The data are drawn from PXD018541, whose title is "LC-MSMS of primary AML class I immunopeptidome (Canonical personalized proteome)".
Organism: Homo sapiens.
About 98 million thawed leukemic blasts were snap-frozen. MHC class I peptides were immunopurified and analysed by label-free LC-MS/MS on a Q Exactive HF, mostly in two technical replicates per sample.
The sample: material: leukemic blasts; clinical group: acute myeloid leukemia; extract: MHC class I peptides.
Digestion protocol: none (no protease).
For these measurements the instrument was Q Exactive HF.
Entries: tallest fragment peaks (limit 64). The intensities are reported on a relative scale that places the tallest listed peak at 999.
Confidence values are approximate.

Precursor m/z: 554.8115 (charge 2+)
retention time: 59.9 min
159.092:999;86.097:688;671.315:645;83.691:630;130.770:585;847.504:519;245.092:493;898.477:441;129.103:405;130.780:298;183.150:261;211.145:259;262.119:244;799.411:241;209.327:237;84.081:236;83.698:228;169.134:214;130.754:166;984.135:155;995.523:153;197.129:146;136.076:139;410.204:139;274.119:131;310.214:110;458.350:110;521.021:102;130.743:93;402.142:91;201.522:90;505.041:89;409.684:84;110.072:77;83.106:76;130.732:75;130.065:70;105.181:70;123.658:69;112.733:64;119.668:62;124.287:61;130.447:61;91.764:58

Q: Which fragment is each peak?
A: 262.12 is y2 | 671.32 is y7 | 799.41 is y8 | 898.48 is y9 | 995.52 is y10 | 211.15 is b2 | 310.21 is b3 | 847.50 is b9 | 183.15 is a2 | 169.13 is PV-CO internal | 197.13 is PV internal | 274.12 is SW internal | 410.20 is PPAGS internal | 84.08 is imm. K-NH3 | 86.10 is imm. L/I | 159.09 is imm. W

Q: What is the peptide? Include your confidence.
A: LPVKPPAGSWG (confidence 0.99)

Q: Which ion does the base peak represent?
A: That's imm. W at m/z 159.092, in other words the immonium ion of tryptophan.

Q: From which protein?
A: Serine protease 57 (PRSS57, Q6UWY2), residues 21 to 31.

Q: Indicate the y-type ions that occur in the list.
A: y2, y7, y8, y9 and y10.

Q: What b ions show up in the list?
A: b2, b3 and b9.